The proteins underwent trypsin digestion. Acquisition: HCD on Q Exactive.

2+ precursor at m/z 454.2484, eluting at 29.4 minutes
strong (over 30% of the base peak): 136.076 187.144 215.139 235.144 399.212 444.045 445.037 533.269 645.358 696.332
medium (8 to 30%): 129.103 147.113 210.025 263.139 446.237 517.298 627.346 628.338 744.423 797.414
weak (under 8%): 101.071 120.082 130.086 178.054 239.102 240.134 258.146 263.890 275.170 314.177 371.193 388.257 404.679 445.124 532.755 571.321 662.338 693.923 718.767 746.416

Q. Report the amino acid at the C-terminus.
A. It is lysine (K).

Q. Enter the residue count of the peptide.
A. The peptide is 7 residues long.

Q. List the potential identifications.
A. YVQELQK
Chance of being right: 99%

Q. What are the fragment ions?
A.
Y immonium 136.076
a2 235.144
y5 645.358
y6 744.423
b2 263.139
y1 147.113
y5-H2O 627.346
y1-H2O 129.103
y4 517.298
Q immonium 101.071
y3 388.257
y1-NH3 130.086
internal QEL 371.193
y2 275.170
y2-NH3 258.146
y5-H2O 2+ 314.177

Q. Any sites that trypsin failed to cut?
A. No missed sites.

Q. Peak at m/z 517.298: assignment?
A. m/z 517.298 represents y4, namely the last 4 residues (ELQK), charge 1+.

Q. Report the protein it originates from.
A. Follistatin-related protein 1 (FSTL1, Q12841), residues 286 to 292 (not unique: other genes encoding it, 1).